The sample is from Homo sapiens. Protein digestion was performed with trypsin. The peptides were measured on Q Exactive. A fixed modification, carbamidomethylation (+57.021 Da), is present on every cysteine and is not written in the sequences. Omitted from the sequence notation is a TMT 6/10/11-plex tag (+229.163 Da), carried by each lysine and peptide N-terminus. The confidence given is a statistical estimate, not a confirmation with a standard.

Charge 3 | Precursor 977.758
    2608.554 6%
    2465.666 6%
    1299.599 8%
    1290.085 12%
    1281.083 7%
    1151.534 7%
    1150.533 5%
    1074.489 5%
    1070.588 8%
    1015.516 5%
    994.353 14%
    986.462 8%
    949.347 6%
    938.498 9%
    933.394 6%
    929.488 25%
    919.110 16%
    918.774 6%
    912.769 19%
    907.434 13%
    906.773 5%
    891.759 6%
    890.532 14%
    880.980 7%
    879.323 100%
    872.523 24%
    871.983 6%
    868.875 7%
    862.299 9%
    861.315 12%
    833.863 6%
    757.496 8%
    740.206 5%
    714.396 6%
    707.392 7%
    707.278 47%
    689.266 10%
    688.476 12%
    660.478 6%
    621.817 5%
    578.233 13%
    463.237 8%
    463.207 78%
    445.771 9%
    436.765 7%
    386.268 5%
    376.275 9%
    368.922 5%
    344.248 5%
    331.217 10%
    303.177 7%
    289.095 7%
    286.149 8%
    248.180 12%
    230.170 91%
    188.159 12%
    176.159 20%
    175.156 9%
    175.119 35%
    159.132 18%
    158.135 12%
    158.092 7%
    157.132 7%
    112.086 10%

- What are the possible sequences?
  TKS[+79.9663]DES[+79.9663]GEEKNGDEDCQR
Certainty: 98%

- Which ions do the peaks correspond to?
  {"112.09": "imm R-NH3", "158.09": "y1-NH3", "175.12": "y1", "230.17": "intact tag", "286.15": "y2-NH3", "289.10": "CQ internal", "303.18": "y2", "331.22": "b1", "436.77": "b4-H3PO4 2+", "463.21": "y3", "578.23": "y4", "660.48": "a2", "688.48": "b2", "689.27": "y5-H2O", "707.28": "y5", "757.50": "b3-H3PO4", "861.32": "y7-H2O", "862.30": "y7-NH3", "872.52": "b4-H3PO4", "879.32": "y7"}

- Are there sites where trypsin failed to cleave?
  Count: 2. Location: after K2 and K10.